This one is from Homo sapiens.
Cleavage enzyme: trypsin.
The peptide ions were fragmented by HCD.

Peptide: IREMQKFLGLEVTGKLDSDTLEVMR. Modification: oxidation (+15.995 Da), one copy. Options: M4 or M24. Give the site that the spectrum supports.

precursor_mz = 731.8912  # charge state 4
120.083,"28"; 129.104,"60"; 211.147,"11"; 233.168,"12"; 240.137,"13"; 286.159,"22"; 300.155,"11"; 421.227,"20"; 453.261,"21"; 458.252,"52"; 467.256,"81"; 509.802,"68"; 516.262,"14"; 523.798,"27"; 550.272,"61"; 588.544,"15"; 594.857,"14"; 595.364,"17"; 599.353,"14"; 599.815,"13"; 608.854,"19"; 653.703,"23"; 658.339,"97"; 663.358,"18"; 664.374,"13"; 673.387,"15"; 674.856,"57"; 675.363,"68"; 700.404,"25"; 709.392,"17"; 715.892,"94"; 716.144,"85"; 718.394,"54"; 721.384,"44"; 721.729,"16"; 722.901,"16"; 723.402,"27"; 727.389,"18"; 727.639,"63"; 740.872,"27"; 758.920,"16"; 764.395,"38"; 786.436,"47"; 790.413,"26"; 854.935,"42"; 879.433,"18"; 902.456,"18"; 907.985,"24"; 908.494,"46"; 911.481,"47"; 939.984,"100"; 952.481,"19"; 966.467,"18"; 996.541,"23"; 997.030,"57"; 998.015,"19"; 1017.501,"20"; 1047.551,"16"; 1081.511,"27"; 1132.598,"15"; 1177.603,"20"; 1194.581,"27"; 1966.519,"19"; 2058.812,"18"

Agreement with b7++ at 467.256, b5 at 658.339 and y17++ at 939.984 is found for M24 but not for M4. Position of the modification: M24. Written out: IREMQKFLGLEVTGKLDSDTLEVM[Oxidation]R.

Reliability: very high, 99%
Fragment annotation:
| m/z | ion |
|---|---|
| 120.083 | immonium F |
| 421.227 | y3 |
| 458.252 | b7-H2O++ |
| 467.256 | b7++ |
| 523.798 | b8++ |
| 550.272 | y4 |
| 599.353 | y5-CH4SO |
| 608.854 | b10++ |
| 653.703 | b17+++ |
| 658.339 | b5 |
| 663.358 | y5 |
| 664.374 | b11-H2O++ |
| 700.404 | y6-CH4SO |
| 715.892 | parent-CH4SO++++ |
| 716.144 | parent-CH4SO++++ isotope |
| 727.389 | parent-H2O++++ |
| 727.639 | parent-NH3++++ |
| 740.872 | y13++ |
| 786.436 | b6 |
| 790.413 | y14++ |
| 854.935 | y15++ |
| 879.433 | y7 |
| 907.985 | y17-CH4SO++ |
| 908.494 | y17-CH4SO++ isotope |
| 911.481 | y16++ |
| 939.984 | y17++ |
| 966.467 | y8 |
| 996.541 | y18++ |
| 1017.501 | y9-CH4SO |
| 1194.581 | y10 |